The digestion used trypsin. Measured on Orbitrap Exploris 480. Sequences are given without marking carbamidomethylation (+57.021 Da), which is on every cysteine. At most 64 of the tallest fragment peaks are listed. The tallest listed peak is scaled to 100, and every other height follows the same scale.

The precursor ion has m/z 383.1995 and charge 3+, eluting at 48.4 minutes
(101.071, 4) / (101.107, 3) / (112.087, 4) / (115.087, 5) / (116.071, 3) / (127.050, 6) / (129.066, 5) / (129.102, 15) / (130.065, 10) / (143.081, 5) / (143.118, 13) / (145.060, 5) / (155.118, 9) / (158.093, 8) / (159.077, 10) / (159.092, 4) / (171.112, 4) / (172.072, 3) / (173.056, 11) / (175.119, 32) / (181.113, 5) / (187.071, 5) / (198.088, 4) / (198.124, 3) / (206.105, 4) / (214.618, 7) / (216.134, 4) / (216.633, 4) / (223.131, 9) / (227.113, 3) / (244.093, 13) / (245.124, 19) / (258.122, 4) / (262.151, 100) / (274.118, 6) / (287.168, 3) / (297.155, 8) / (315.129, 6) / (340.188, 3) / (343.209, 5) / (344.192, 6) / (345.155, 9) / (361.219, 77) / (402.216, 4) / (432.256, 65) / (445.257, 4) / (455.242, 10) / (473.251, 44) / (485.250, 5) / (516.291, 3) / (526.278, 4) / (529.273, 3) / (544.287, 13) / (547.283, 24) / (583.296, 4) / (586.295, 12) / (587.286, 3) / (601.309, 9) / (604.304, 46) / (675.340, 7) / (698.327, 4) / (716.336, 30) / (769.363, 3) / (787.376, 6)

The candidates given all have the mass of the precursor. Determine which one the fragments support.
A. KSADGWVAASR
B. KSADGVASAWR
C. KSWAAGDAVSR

The answer is KSWAAGDAVSR, option C. Matches among the b and y ions: 4 for A, 3 for B and 16 for C.

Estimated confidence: very high
Matched peaks: {"101.071": "AG-CO internal", "101.107": "a1", "112.087": "imm R-NH3", "115.087": "AA-CO internal", "129.066": "AG internal", "143.081": "AA internal", "143.118": "AV-CO internal", "145.060": "GD-CO internal", "158.093": "y1-NH3", "159.077": "DA-CO internal", "159.092": "imm W", "171.112": "AV internal", "173.056": "GD internal", "175.119": "y1", "181.113": "y3++", "187.071": "DA internal", "198.124": "b2-H2O", "216.134": "b2", "216.633": "y4++", "244.093": "AGD internal", "245.124": "y2-NH3", "258.122": "WA internal", "262.151": "y2", "274.118": "SW internal", "315.129": "AAGD internal", "343.209": "y3-H2O", "344.192": "y3-NH3", "345.155": "SWA internal", "361.219": "y3", "402.216": "b3", "432.256": "y4", "445.257": "a4", "455.242": "b4-H2O", "473.251": "b4", "516.291": "a5", "526.278": "b5-H2O", "529.273": "y5-H2O", "544.287": "b5", "547.283": "y5", "583.296": "b6-H2O", "586.295": "y6-H2O", "601.309": "b6", "604.304": "y6", "675.340": "y7", "698.327": "b7-H2O", "716.336": "b7", "769.363": "b8-H2O", "787.376": "b8"}